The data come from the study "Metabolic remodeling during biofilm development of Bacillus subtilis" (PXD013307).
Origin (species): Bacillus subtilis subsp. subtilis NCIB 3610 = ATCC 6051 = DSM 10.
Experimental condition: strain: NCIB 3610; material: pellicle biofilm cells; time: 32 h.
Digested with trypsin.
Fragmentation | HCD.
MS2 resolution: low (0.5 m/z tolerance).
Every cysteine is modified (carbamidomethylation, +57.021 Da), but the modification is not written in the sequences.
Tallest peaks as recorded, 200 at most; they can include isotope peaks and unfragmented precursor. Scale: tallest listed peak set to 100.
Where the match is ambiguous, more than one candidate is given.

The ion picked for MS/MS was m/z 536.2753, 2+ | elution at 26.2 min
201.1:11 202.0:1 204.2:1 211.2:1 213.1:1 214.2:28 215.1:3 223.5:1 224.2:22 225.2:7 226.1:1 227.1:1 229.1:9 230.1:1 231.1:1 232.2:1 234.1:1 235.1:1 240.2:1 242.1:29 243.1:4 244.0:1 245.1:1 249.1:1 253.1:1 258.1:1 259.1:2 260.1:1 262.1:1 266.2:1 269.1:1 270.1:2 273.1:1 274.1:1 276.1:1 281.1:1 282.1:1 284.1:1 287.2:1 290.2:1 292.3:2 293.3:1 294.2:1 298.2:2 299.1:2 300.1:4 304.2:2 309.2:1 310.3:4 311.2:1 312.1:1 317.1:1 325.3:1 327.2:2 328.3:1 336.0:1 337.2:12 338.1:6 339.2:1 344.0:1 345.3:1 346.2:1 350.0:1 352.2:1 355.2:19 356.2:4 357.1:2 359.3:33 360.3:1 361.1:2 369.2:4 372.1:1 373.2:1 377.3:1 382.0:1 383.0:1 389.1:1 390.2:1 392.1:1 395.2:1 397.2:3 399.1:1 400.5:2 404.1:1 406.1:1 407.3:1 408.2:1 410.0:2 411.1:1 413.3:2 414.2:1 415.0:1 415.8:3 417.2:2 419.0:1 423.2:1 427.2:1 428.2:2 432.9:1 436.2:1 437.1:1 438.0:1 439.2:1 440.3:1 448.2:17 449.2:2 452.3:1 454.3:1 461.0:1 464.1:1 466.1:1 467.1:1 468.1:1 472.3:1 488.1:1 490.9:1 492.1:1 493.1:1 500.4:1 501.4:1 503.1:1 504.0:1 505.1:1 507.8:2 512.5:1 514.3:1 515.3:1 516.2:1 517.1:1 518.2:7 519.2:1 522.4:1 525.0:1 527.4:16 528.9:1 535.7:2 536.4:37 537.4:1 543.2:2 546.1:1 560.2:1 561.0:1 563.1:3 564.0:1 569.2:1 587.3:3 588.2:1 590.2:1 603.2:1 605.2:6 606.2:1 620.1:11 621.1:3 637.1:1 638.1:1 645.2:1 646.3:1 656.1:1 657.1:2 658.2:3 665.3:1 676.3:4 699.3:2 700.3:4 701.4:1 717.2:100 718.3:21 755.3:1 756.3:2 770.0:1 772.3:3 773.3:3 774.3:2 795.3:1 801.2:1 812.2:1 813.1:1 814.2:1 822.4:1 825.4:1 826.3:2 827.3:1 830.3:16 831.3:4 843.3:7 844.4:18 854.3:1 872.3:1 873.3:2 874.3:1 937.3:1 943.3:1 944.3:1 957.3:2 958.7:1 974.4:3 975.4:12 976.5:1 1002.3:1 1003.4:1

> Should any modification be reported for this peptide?
No, there is none to report.

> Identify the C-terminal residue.
R, that is, arginine.

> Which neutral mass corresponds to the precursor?
1070.536 Da, found by subtracting 1.00728 from the m/z and multiplying the difference by 2.

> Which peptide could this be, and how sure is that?
QLIPGDSADR [very strong]

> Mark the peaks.
  214.2 a2
  224.2 b2-H2O
  242.1 b2
  337.2 b3-H2O
  355.2 b3
  356.2 b3 M+1
  359.3 y7^2
  415.8 y8^2
  448.2 y4
  449.2 y4 M+1
  527.4 precursor-H2O^2
  620.1 y6
  621.1 y6 M+1
  700.3 y7-NH3
  701.4 y7-NH3 M+1
  717.2 y7
  718.3 y7 M+1
  830.3 y8
  831.3 y8 M+1

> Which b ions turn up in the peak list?
b2 and b3.

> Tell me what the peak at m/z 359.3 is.
m/z: 359.3 | Ion: y7^2 | Description: the last 7 residues (PGDSADR), charge 2+